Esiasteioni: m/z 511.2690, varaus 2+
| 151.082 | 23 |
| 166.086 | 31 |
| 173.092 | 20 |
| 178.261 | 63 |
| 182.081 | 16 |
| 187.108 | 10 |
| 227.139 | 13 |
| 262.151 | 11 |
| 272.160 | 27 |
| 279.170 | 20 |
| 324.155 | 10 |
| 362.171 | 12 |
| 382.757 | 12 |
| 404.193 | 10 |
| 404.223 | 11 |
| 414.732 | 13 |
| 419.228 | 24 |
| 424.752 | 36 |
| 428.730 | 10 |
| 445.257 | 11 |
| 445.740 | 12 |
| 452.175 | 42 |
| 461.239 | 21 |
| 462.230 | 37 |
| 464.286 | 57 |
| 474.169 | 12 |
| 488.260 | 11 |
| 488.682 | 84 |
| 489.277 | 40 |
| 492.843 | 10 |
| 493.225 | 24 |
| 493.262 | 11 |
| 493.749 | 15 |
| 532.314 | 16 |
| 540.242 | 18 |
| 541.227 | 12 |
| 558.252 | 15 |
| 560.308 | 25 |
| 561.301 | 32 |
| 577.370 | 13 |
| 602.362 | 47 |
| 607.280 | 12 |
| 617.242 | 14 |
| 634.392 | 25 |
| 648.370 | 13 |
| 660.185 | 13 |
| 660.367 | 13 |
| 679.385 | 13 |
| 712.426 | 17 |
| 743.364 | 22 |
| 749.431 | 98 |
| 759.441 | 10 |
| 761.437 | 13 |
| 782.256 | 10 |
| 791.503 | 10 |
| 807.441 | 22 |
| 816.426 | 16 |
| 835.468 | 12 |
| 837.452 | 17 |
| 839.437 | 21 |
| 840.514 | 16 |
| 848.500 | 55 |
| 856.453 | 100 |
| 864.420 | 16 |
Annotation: 166.086 is y1 +F; 279.170 is y2 +L; 464.286 is y4 +GK; 577.370 is y5 +I; 634.392 is y6 +G; 835.468 is y8 +NS; 558.252 is b6; 743.364 is b8 +GK; 856.453 is b9 +L; 428.730 is b9++; 540.242 is b6-H2O; 541.227 is b6-NH3
Top hit: GENSGIGKLF (confident, 99%)
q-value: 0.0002
Protein: Mis18-binding protein 1 (MIS18BP1, Q6P0N0)
Position in protein: 1101-1110
Organism: Homo sapiens
Precursor neutral mass: 1020.523 Da
Residues whose order the peaks leave open: G1-E2, N3-S4, G7-K8
Probably co-isolated: TAVFINISR (2+), giving 173.092 is b2; 262.151 is y2; 272.160 is b3; 419.228 is b4; 489.277 is y4; 532.314 is b5; 602.362 is y5; 749.431 is y6; 759.441 is b7; 848.500 is y7

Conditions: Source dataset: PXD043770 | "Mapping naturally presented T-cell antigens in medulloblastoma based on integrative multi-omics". Organism: Homo sapiens. Sample details: material: brain tumor tissue; clinical group: medulloblastoma; extract: HLA class I immunoprecipitation (W6/32). The samples were not digested with a protease. Mass spectrometer: Orbitrap Fusion Lumos. Fragmentation method: CID.